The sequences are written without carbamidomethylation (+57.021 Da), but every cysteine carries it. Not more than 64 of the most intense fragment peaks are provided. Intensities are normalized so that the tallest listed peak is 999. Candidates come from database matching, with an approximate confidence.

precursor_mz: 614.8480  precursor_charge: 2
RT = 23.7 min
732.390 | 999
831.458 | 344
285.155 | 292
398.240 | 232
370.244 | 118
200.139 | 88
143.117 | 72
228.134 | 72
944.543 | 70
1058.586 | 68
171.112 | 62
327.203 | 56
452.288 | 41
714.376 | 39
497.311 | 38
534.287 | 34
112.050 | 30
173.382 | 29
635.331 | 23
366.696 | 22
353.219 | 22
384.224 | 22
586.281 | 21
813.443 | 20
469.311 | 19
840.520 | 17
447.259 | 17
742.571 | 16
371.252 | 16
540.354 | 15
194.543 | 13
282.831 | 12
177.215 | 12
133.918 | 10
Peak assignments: a2 at 143.117, b2 at 171.112, y2-H2O at 200.139, int. NI at 228.134, b3 at 285.155, int. VNI at 327.203, y8^2 at 366.696, a4 at 370.244, b4 at 398.240, y5 at 447.259, a5 at 469.311, b5 at 497.311, y6 at 534.287, y7 at 635.331, y8-H2O at 714.376, y8 at 732.390, y9-H2O at 813.443, y9 at 831.458, y10 at 944.543, y11 at 1058.586
Sequences that fit:
* AVNIVPTSTGAAK (very high, 99%)
Calculated mass: 1227.6823 Da
Error: -0.7 ppm
Explained intensity: 91%
Taxon: Ferrimicrobium acidiphilum
Precursor neutral mass: 1227.681 Da

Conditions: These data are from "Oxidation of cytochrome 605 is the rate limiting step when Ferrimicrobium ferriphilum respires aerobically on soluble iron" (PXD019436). In terms of species, the sample is from Ferrimicrobium acidiphilum DSM 19497. Experimental condition: strain: DSM 19497; material: cells. Digestion of the proteins employed trypsin. Fragment spectra were generated by HCD and measured on Orbitrap Fusion.